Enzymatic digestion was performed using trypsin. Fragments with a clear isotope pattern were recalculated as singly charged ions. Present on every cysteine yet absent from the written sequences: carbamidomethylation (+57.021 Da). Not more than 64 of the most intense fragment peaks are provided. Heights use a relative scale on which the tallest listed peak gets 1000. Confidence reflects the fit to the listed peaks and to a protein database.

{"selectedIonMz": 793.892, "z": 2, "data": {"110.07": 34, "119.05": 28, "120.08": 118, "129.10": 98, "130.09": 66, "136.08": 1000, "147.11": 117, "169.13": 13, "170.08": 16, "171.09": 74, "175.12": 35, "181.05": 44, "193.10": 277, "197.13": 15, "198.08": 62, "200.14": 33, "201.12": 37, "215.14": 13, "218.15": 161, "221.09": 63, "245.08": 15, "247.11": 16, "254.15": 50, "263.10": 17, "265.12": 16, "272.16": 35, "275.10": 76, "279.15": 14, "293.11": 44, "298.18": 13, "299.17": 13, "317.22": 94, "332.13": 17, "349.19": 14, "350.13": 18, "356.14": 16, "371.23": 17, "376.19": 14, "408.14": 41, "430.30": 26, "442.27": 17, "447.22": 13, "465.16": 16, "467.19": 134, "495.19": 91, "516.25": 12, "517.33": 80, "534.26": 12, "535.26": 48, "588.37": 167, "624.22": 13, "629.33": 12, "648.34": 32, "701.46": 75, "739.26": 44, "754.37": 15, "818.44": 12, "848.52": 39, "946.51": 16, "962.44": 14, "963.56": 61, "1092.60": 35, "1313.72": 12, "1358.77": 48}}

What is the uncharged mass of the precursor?
1585.769 Da; that is (m/z − 1.00728) times 2.

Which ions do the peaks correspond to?
* 147.11 = y1 +K
* 218.15 = y2 +A
* 317.22 = y3 +V
* 430.30 = y4 +L
* 517.33 = y5 +S
* 588.37 = y6 +A
* 701.46 = y7 +I
* 848.52 = y8 +F
* 963.56 = y9 +D
* 1092.60 = y10 +E
* 275.10 = b2 +[Gln->pyro-Glu]-QY
* 332.13 = b3 +G
* 495.19 = b4 +Y
* 624.22 = b5 +E
* 739.26 = b6 +D
* 129.10 = y1-H2O
* 130.09 = y1-NH3
* 200.14 = y2-H2O
* 201.12 = y2-NH3
* 946.51 = y9-NH3
* 648.34 = y12-NH3(2+)
* 247.11 = a2
* 467.19 = a4
* 193.10 = YG-CO internal
* 221.09 = YG internal
* 245.08 = ED internal
* 254.15 = IAS-H2O internal
* 263.10 = DF internal
* 265.12 = YE-CO internal
* 272.16 = IAS internal
* 293.11 = YE internal
* 350.13 = GYE internal
* 371.23 = ASLV internal
* 376.19 = DFI internal
* 408.14 = YED internal
* 447.22 = DFIA internal
* 465.16 = GYED internal
* 120.08 = immonium F
* 136.08 = immonium Y

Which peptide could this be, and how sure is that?
[Gln->pyro-Glu]-QYGYEDFIASLVAK (0.99)

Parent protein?
T-complex protein 1 subunit theta (LOC118276309, A0A2H1VHH7, Spodoptera frugiperda), residues 172 to 185.

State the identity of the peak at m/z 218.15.
The ion y2 accounts for m/z 218.15: the last 2 residues (AK), charge 1+.

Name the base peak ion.
m/z 136.08: immonium Y, the immonium ion of tyrosine.